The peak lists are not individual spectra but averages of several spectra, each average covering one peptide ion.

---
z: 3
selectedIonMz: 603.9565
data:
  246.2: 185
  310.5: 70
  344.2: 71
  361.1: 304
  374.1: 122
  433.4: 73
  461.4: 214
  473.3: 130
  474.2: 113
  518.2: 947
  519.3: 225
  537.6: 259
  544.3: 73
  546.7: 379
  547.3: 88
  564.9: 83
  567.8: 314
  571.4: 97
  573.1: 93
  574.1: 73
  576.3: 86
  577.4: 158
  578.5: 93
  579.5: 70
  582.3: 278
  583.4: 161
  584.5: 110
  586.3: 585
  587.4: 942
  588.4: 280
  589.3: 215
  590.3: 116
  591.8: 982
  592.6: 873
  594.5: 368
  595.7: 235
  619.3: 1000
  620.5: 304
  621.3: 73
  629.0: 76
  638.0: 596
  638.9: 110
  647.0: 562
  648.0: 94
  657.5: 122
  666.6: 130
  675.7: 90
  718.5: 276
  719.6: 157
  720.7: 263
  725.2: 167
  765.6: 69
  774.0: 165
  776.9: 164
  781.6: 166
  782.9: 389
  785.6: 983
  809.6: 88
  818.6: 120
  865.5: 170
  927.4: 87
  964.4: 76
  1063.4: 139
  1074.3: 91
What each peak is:
246.2: y(2)
374.1: y(3)
461.4: y(4)
518.2: y(5)
619.3: y(6)
310.5: y(6)++
718.5: y(7)
865.5: y(8)
433.4: y(8)++
344.2: b(3)
586.3: b(5)
473.3: b(8)++
546.7: b(9)++
647.0: b(11)++
675.7: b(12)++
782.9: b(14)++
818.6: b(15)++
927.4: b(8)-H2O
587.4: b(10)-H2O++
638.0: b(11)-H2O++
774.0: b(14)-H2O++
809.6: b(15)-H2O++
519.3: y(5) M+1
719.6: y(7) M+1
Best match: EDVKNC(+57.02)AQFVTGSQAR, 0.98
Monoisotopic mass: 1808.8475 Da | Matched intensity: 47% | Bond coverage: 10 of 15 | Organism: Rattus norvegicus | Residues whose order the peaks leave open: E1-V3, K4-N5, C6-Q8

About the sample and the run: The material is from Rattus norvegicus. Fragmentation by CID. Fragment masses are of low resolution, good to about 0.5 m/z.